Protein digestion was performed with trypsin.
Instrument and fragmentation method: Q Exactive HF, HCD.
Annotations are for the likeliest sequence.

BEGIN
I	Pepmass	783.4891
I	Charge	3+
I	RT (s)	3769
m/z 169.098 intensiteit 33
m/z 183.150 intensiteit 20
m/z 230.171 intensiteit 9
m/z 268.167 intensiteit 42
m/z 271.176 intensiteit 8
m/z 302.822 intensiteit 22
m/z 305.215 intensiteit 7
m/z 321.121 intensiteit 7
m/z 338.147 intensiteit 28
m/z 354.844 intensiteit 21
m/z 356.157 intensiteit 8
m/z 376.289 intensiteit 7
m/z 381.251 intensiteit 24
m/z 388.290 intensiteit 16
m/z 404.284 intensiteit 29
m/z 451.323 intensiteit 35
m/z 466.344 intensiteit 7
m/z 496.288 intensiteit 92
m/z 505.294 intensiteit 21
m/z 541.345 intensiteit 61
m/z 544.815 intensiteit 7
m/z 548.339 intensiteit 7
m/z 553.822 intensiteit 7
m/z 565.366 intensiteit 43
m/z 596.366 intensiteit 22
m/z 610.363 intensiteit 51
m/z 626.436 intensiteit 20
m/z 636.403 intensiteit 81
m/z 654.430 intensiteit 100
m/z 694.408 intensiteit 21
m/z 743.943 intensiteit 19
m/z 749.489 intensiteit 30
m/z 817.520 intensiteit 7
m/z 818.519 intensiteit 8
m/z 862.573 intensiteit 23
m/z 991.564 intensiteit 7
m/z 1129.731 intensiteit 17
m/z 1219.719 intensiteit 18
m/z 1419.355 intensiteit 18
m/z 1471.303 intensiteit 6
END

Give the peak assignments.
451.323	y1
565.366	y2
636.403	y3
749.489	y4
862.573	y5
1129.731	y8
404.284	b1
541.345	b2
271.176	b2 2+
654.430	b3
505.294	b7 2+
553.822	b8 2+
1219.719	b9
610.363	b9 2+
694.408	b11 2+
743.943	b12 2+
548.339	y2-NH3
991.564	b7-H2O
496.288	b7-H2O 2+
544.815	b8-H2O 2+
376.289	a1
626.436	a3
169.098	internal PA
268.167	internal PAV
356.157	internal PNGS
381.251	internal IPAV
305.215	cleaved tag

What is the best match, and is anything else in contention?
(+304.21)-VHLPNGSPIPAVLLANK(+304.21)
Match confidence: 99%
Other candidates: nothing close

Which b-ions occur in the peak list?
b1, b2, b3, b7, b8, b9, b11 and b12.